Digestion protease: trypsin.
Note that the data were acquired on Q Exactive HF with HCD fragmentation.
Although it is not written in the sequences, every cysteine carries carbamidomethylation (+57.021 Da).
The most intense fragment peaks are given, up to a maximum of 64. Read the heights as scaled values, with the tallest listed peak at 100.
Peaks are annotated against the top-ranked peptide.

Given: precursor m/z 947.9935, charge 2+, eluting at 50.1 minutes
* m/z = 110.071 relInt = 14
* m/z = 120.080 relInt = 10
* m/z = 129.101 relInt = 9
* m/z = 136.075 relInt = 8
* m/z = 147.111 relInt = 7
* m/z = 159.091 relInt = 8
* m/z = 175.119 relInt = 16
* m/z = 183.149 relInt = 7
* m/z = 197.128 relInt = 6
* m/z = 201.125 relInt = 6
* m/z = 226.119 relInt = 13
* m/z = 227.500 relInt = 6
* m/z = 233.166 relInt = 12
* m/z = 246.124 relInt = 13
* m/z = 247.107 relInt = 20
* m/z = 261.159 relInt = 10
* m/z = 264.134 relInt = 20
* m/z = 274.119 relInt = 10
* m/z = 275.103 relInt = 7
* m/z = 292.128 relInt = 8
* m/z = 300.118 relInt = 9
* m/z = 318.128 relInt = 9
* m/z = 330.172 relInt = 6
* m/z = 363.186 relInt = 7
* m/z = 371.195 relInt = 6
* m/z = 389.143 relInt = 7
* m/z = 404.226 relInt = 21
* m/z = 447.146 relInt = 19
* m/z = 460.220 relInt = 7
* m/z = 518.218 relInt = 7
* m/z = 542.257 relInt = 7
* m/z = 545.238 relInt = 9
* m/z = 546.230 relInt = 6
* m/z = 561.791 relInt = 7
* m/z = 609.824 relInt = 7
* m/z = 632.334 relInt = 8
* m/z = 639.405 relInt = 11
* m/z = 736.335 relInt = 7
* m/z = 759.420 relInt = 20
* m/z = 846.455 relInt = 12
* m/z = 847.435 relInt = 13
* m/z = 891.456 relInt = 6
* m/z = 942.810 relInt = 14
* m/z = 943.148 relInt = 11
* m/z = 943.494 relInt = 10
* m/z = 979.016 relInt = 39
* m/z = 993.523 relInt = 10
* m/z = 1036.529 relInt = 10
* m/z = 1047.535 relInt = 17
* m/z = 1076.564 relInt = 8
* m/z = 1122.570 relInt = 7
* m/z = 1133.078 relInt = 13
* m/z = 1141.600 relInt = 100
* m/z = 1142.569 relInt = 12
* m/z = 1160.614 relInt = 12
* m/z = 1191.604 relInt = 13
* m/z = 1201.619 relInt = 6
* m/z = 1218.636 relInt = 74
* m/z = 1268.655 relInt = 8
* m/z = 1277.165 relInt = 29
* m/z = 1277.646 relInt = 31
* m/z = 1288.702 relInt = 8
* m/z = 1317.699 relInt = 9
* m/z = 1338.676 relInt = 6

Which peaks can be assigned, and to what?
120.080 is Imm-F, 129.101 is y1-H2O, 147.111 is y1, 233.166 is a2, 261.159 is b2, 300.118 is internal STE-H2O, 318.128 is internal STE, 363.186 is y3, 460.220 is internal PQFS, 609.824 is y11 2+, 759.420 is y7, 846.455 is y8, 993.523 is y9, 1201.619 is y11-NH3, 1218.636 is y11, 1317.699 is y12

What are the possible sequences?
FLSTEVPQFSPSLVSEK
Confidence: near certain

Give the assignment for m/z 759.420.
m/z 759.420 is assigned as y7, that is, the last 7 residues (PSLVSEK), charge 1+.